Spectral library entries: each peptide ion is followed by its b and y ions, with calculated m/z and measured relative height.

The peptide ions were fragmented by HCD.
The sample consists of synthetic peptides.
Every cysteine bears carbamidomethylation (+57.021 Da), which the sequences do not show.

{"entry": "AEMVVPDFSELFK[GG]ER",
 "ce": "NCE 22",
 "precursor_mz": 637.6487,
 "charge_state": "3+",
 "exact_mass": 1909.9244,
 "ions": [[175.119, 1, "y1"], [201.087, 29, "b2"], [304.162, 2, "y2"], [332.127, 13, "b3"], [403.730, 1, "y5^2"], [431.196, 14, "b4"], [511.767, 1, "y7^2"], [530.264, 9, "b5"], [546.299, 4, "y3"], [585.301, 2, "y8^2"], [691.341, 100, "y10^2"], [693.368, 8, "y4"], [740.875, 55, "y11^2"], [790.409, 19, "y12^2"], [806.452, 3, "y5"], [855.930, 41, "y13^2"], [935.495, 2, "y6"], [1022.527, 2, "y7"], [1105.487, 1, "b10"], [1381.675, 6, "y10"]]}

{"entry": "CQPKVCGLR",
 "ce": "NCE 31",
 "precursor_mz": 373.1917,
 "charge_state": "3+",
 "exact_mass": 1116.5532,
 "ions": [[175.119, 44, "y1"], [253.131, 3, "y4^2"], [288.203, 4, "y2"], [289.096, 11, "b2"], [302.665, 2, "y5^2"], [345.224, 29, "y3"], [366.713, 24, "y6^2"], [415.239, 49, "y7^2"], [505.255, 74, "y4"], [604.324, 100, "y5"], [732.419, 40, "y6"], [829.471, 1, "y7"]]}

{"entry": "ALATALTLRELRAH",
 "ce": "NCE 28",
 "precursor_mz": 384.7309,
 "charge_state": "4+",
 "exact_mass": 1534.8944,
 "ions": [[156.077, 7, "y1"], [185.128, 15, "b2"], [248.653, 2, "y4^2"], [393.903, 3, "y10^3"], [427.586, 4, "y11^3"], [428.250, 1, "b5"], [447.767, 4, "y7^2"], [496.299, 2, "y4"], [498.291, 24, "y8^2"], [554.833, 49, "y9^2"], [577.351, 3, "b11^2"], [590.352, 100, "y10^2"], [640.875, 41, "y11^2"], [676.394, 7, "y12^2"]]}

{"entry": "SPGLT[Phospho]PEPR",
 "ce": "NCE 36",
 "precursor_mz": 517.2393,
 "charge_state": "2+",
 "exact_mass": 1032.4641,
 "ions": [[175.119, 26, "y1"], [185.092, 24, "b2"], [242.114, 31, "b3"], [249.637, 6, "y4^2"], [272.172, 100, "y2"], [355.198, 4, "b4"], [401.214, 4, "y3"], [473.723, 14, "y8^2"], [498.267, 100, "y4"], [849.387, 10, "y7"]]}

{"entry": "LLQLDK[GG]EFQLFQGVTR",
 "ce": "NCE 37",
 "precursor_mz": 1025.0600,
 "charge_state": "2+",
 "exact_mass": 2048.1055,
 "ions": [[175.119, 24, "y1"], [227.175, 30, "b2"], [276.167, 14, "y2"], [355.234, 51, "b3"], [375.235, 4, "y3"], [432.257, 40, "y4"], [560.315, 33, "y5"], [583.345, 5, "b5"], [707.383, 57, "y6"], [820.468, 62, "y7"], [948.526, 52, "y8"], [1095.595, 100, "y9"], [1224.637, 84, "y10"], [1466.775, 37, "y11"], [1581.802, 45, "y12"], [1694.886, 22, "y13"]]}